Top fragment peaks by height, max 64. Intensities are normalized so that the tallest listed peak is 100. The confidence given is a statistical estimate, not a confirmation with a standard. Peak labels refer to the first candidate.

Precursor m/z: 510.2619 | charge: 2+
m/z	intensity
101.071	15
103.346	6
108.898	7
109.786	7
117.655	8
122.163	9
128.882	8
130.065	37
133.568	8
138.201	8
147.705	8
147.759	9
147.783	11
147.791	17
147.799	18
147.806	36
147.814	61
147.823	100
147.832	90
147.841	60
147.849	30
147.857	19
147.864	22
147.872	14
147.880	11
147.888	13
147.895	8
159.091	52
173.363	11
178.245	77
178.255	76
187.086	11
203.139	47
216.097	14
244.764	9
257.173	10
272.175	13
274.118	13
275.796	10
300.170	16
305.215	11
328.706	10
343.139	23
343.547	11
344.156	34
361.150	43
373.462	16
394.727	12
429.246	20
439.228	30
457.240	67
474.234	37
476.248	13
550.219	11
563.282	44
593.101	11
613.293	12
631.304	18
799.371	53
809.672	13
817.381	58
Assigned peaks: 203.139: y2+ +LA; 476.248: y4+ +SW; 563.282: y5+ +S; 344.156: b4+; 457.240: b5+ +I; 631.304: b7+ +SS; 817.381: b8+ +W; 439.228: b5-H2O+; 613.293: b7-H2O+; 799.371: b8-H2O+; 429.246: a5+; 343.139: internal SSW-H2O; 361.150: internal SSW; 474.234: internal ISSW; 101.071: imm(Q); 159.091: imm(W)
Candidate: ASQGISSWLA [99%]
Elemental formula: C45H70N12O15
Calculated monoisotopic mass: 1018.5084 Da
Error: +0.9 ppm
Bond coverage: 5 of 9
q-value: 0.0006
Peptide ends: one end was not made by the enzyme
Order not fixed by the main ion series: A1-G4, L9-A10

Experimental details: Organism: Homo sapiens. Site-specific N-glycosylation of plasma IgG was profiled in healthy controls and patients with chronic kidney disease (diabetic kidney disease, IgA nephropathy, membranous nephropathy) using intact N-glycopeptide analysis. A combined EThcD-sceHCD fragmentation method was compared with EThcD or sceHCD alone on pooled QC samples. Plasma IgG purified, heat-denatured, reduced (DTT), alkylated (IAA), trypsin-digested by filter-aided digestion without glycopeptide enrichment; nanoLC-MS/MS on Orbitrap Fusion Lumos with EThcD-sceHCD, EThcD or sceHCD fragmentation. Digestion protease: trypsin. Fragmentation by HCD; spectra measured on Orbitrap Fusion Lumos.